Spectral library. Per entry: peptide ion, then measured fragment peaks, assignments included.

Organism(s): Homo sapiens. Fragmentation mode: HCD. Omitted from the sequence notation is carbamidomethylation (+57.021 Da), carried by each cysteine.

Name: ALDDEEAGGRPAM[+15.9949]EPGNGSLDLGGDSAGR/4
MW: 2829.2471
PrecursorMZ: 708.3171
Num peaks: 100
101.07 32 AG-CO internal
102.06 62 imm E
115.09 34
120.08 88
129.07 23 AG internal
129.10 29
130.09 25
136.08 127
143.08 30
147.11 31
157.13 268 a2
158.09 34 y1-NH3
159.11 23
171.11 29 LG internal
173.13 163 SL-CO internal
175.12 80 y1
183.11 19 SL-H2O internal
185.09 19
185.13 128 b2
187.07 20
201.09 24 EA internal
201.12 150 SL internal
211.14 20
215.14 23
217.08 34 DE-CO internal
229.12 102 LD internal
231.10 24
232.14 28 y2
243.13 27
245.08 26 DE internal
269.12 21 PGN internal
288.20 20
300.12 22
300.15 34 b3
303.18 27 y3
360.10 25 DDE internal
366.68 26 y8 2+
373.17 24 GSLD internal
378.14 24
390.21 211 y4
395.16 25
401.51 19
415.19 22 b4
505.23 37 y5
560.18 19
562.26 279 y6
581.21 24
590.26 20
599.76 23
600.27 19
605.29 23
619.28 999 y7
624.25 28
641.28 117
645.27 24
654.30 19
655.26 20 b6-H2O
656.28 20 b13-H2O 2+
663.80 24
676.32 78
677.30 27
685.31 21
687.32 21
690.32 22
699.31 78
699.80 28
702.67 23
715.32 69
722.31 21
729.81 78 b14 2+
732.36 202 y8
736.32 20
744.29 56 b7
746.34 23
770.31 59
786.35 30
791.85 27
800.32 31
806.84 28 b16 2+
807.37 21
832.36 25
847.39 315 y9
874.36 21
875.36 36
892.88 31
918.37 61
921.40 27
926.88 30 b19-H2O 2+
927.38 64 b19-NH3 2+
936.40 27
960.45 75
996.44 26 b10-H2O
1005.48 28
1014.45 145 b10
1040.93 31 b21-H2O 2+
1048.47 60
1049.94 35 b21 2+
1329.54 31
1458.60 68 b14
1832.80 23
Confidence in the match: secure, 99%

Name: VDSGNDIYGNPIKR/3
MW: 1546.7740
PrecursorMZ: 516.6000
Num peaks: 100
111.28 24
111.29 34
115.05 33
119.05 31
120.08 195
127.05 21 SG-H2O internal
129.10 257
130.05 27
130.09 42
134.06 25
136.08 559 imm Y
143.12 48
145.06 32 SG internal
147.05 28
147.11 35
157.06 104
158.09 28 y1-NH3
162.06 50
169.10 444
172.07 23 GN internal
175.07 43 DS-CO internal
175.11 37
175.12 386 y1
181.10 101
185.06 36 DS-H2O internal
186.09 25
187.11 302 a2
198.09 25
201.12 97
203.07 95 DS internal
213.12 25
215.10 326 b2
215.14 21
230.08 93 ND internal
240.13 39
242.08 26
243.14 29
247.11 27
249.12 49
249.16 44
257.18 31 y4 2+
259.11 33 SGN internal
262.14 31
270.07 30
277.12 34
286.19 27 y2-NH3
287.10 96 GND internal
292.13 49
303.21 107 y2
318.30 23
327.17 29
329.11 23
338.19 26
339.09 26
339.24 27 PIK internal
342.71 36 y6 2+
343.16 28 NDI internal
355.16 30
356.12 71
357.11 94
374.13 327 DSGN internal
424.19 52
424.25 151 y7 2+
425.17 26
428.17 26
442.19 140
445.16 106
454.12 34
459.22 94
470.18 27
471.15 52
472.14 44
480.79 114 y8 2+
487.21 27
489.16 96
496.33 47 y4-NH3
513.35 549 y4
538.30 43 y9 2+
539.22 46
595.32 58 y10 2+
607.22 28
623.83 33 y11 2+
627.40 128 y5
658.84 31 y12-NH3 2+
667.35 381 y12 2+
684.42 862 y6
715.86 106 y13-H2O 2+
716.37 34
724.86 171
725.37 106
741.22 111
794.60 33
830.45 47 y7-NH3
847.33 36
847.48 999 y7
847.65 41
918.46 29
944.18 30
960.57 315 y8
1075.59 132 y9
Confidence in the match: secure, 99%